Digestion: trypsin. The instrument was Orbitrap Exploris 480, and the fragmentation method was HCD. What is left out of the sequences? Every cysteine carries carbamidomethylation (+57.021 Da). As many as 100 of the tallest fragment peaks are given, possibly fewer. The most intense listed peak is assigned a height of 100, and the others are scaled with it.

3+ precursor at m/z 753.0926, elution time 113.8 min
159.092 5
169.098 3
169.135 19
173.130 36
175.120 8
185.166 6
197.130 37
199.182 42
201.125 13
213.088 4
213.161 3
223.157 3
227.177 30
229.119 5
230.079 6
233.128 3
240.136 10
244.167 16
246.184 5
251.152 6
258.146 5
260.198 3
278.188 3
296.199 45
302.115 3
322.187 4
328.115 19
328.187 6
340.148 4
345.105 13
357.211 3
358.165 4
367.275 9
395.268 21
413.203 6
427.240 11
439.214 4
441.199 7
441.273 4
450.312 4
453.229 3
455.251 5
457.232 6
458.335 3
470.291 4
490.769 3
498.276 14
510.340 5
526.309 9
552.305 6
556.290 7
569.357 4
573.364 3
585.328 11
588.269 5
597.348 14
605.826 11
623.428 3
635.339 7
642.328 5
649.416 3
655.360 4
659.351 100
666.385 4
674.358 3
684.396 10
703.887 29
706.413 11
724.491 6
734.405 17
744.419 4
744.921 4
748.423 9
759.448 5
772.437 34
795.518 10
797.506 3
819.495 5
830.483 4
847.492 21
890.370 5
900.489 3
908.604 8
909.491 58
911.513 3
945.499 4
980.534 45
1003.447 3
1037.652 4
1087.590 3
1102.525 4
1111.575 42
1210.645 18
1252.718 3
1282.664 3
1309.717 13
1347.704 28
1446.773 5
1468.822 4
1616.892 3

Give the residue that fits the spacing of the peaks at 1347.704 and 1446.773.
Difference 99.069, in line with valine (V) (residue mass 99.068).

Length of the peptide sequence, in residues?
19 residues long.

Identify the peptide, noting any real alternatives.
ILVDIEKVPYEQAWDLVVK
Match confidence: 99%
Other contenders: none close

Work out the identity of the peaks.
imm(W) at 159.092 | y3^2+ at 173.130 | a2 at 199.182 | b2 at 227.177 | y2 at 246.184 | b4 at 441.273 | y4 at 458.335 | y5 at 573.364 | y11^2+ at 674.358 | y6 at 759.448 | y7 at 830.483 | y15-NH3^2+ at 900.489 | y9 at 1087.590 | y11 at 1347.704 | y12 at 1446.773
Probably co-isolated: SLPDDIFSENTELATLHLLK [z=3] - b2 at 201.125 | y2 at 260.198 | b4 at 413.203 | y4 at 510.340 | y5 at 623.428 | y7 at 795.518 | y8 at 908.604